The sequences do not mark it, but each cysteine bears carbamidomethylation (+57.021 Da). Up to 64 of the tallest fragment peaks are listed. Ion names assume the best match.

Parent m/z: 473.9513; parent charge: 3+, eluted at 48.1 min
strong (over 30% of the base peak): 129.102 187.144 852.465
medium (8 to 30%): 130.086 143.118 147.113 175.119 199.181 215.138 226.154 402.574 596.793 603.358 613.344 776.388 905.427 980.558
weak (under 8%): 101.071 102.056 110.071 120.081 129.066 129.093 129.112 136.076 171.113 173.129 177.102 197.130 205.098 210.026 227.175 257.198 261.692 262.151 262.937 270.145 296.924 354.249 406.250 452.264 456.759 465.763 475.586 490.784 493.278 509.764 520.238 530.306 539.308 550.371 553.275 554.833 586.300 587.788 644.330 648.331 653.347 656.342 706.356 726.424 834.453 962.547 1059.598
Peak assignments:
187.14 → a2
129.10 → y1-H2O
852.47 → y7
603.36 → y10++
226.15 → int(PK)
147.11 → y1
215.14 → b2
980.56 → y8
402.57 → y10+++
130.09 → y1-NH3
656.34 → y5
354.25 → int(PKK)
257.20 → y2-H2O
834.45 → y7-H2O
706.36 → int(PVYSMK)
136.08 → imm. Y
493.28 → y4
550.37 → b5-H2O
554.83 → y9++
197.13 → b2-H2O
962.55 → y8-H2O
406.25 → y3
490.78 → y8++
Call: TLPKKPVYSMKK, probability 99%
Modified residues: none
Elemental formula: C66H114N16O16S
Precursor mass error: +0.1 ppm
Share of listed intensity explained: 64%
Order not fixed by the main ion series: T1-L2, P6-V7, M10-K11
Likely also present: IISSIEQKEESR [z=3] - y1 175.12, b2 227.18, y2 262.15, y4 520.24, y5 648.33, y6 776.39, y7 905.43

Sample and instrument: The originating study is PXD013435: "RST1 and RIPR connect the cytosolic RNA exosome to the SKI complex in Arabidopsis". Sampled organism(s): Arabidopsis thaliana. Sample details: strain: Col-0; material: flower buds. The protease here was trypsin. The instrument was Q Exactive.